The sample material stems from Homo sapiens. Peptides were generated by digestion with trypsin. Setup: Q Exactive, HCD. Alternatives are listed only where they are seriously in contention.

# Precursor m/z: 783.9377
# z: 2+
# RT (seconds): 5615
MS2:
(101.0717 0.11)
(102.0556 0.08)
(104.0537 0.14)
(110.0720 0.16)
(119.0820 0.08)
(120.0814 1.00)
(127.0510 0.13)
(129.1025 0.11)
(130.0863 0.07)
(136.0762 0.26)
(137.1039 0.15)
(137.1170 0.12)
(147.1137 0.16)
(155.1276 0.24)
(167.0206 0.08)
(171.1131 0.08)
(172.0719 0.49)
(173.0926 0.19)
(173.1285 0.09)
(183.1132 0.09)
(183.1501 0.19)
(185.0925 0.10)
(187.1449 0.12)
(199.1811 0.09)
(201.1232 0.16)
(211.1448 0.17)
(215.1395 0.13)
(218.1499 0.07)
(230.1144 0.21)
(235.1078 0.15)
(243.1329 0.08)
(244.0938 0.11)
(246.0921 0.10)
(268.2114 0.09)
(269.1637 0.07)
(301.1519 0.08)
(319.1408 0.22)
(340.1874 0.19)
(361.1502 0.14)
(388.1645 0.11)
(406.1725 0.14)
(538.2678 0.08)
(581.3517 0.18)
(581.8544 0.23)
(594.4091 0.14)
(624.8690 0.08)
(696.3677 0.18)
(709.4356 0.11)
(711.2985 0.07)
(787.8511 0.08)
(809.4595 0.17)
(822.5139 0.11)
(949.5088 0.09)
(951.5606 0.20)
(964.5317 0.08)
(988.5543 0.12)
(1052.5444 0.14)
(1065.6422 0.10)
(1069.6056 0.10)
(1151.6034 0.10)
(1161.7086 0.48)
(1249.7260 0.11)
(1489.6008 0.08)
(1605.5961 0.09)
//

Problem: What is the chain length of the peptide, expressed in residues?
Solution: 14 residues long.

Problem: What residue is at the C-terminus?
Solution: K (lysine).

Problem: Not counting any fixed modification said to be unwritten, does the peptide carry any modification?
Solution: Modified: yes (a heavy SILAC label on K14).

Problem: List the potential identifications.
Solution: GNFSPLELDNVLLK[Label:13C(6)15N(2)], 0.99

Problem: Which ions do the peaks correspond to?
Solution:
155.1276	y1
268.2114	y2
594.4091	y5
709.4356	y6
822.5139	y7
951.5606	y8
1161.7086	y10
581.3517	y10^2
624.8690	y11^2
172.0719	b2
319.1408	b3
406.1725	b4
137.1170	y1-H2O
388.1645	b4-H2O
340.1874	PLE internal
102.0556	immonium E
120.0814	immonium F
581.8544	y10^2 M+1

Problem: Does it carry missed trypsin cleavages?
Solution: No site was missed.

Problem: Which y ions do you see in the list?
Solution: y1, y2, y5, y6, y7, y8, y10 and y11.